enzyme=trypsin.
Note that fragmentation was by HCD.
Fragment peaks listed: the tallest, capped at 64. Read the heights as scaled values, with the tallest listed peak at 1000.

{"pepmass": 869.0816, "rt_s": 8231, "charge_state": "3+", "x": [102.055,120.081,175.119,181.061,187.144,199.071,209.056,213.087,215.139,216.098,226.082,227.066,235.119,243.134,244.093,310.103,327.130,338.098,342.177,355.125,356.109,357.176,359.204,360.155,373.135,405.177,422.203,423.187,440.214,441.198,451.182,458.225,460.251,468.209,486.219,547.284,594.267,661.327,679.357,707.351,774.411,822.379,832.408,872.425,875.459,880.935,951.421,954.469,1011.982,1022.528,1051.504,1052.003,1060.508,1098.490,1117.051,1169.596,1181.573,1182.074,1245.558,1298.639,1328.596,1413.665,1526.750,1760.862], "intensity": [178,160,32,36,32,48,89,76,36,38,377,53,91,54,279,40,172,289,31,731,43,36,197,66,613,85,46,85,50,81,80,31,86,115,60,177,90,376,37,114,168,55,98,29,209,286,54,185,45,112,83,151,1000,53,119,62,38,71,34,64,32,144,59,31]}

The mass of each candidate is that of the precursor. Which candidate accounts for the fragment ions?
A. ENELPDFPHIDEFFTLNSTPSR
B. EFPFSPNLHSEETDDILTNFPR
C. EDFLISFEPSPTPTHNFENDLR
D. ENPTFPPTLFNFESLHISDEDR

(A)
Counting the matched b and y ions gives 23 for A, 1 for B, 1 for C and 3 for D.

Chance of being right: 99%
Peak identities: y18++ 1060.508, b3-H2O 355.125, b3 373.135, b2-H2O 226.082, y6 661.327, y15++ 880.935, b2 244.093, y8 875.459, y3 359.204, y16++ 954.469, a1 102.055, y5 547.284, y7 774.411, Imm-F 120.081, y18-NH3++ 1052.003, y12 1413.665, y19++ 1117.051, b4-H2O 468.209, int PDFPHI 707.351, y9 1022.528, y14++ 832.408, int PH 235.119, int PDFPH 594.267, y4 460.251, y18-H2O++ 1051.504, int PD 213.087, y20++ isotope 1182.074, int PDF 360.155, y11 1298.639, y10 1169.596, b4 486.219, y13 1526.750, int EL 243.134, b2-NH3 227.066, y17++ 1011.982, b3-NH3 356.109, y20++ 1181.573, a2 216.098, int TL 215.139, int NEL 357.176, y1 175.119, int TL-CO 187.144, a4 458.225, y15 1760.862, y3-NH3 342.177, y15-NH3++ 872.425